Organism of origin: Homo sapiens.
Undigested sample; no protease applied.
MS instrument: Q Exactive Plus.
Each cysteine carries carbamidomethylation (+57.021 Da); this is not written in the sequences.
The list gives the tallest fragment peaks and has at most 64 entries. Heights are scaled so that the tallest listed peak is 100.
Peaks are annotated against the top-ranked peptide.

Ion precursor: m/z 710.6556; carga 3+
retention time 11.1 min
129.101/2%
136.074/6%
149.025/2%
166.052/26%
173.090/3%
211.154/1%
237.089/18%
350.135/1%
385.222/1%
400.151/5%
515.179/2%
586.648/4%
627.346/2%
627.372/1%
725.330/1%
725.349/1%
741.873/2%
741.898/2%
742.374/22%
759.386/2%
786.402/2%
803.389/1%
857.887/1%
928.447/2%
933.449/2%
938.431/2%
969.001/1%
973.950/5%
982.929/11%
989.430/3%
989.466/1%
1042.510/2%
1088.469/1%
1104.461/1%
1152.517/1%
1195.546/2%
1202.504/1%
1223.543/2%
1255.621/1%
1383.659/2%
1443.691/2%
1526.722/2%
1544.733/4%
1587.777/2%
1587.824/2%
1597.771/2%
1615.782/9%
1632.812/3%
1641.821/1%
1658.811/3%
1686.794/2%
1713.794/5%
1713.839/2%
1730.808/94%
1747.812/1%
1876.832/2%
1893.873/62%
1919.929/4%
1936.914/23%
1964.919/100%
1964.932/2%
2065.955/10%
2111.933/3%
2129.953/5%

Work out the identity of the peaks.
166.052 [y1 +M(+15.99)], 237.089 [y2 +A], 400.151 [y3 +Y], 515.179 [y4 +D], 1088.469 [y10], 1202.504 [y11 +N], 385.222 [b3 +RVE], 627.346 [b5 +LE], 742.374 [b6 +D], 928.447 [b7 +W], 1042.510 [b8 +N], 1255.621 [b10 +GR], 1443.691 [b12 +TS], 1544.733 [b13 +T], 1615.782 [b14 +A], 1730.808 [b15 +D], 1893.873 [b16 +Y], 1964.919 [b17 +A], 725.349 [b6-NH3], 1526.722 [b13-H2O], 1597.771 [b14-H2O], 1713.794 [b15-NH3], 1876.832 [b16-NH3], 938.431 [b16-H2O 2+], 973.950 [b17-H2O 2+], 1587.777 [a14], 1936.914 [a17], 2129.953 [prec], 350.135 [ADY internal], 136.074 [imm Y]

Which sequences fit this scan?
RVELEDWNGRTSTADYAM(+15.99) (near certain, 99%)

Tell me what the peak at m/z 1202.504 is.
The peak at m/z 1202.504 comes from y11, that is, the last 11 residues (NGRTSTADYAM), charge 1+.

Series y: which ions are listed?
y1, y2, y3, y4, y10 and y11.

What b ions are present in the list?
b3, b5, b6, b7, b8, b10, b12, b13, b14, b15, b16 and b17.

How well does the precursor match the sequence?
Against the calculated m/z of 710.6567, the error is -1.6 ppm.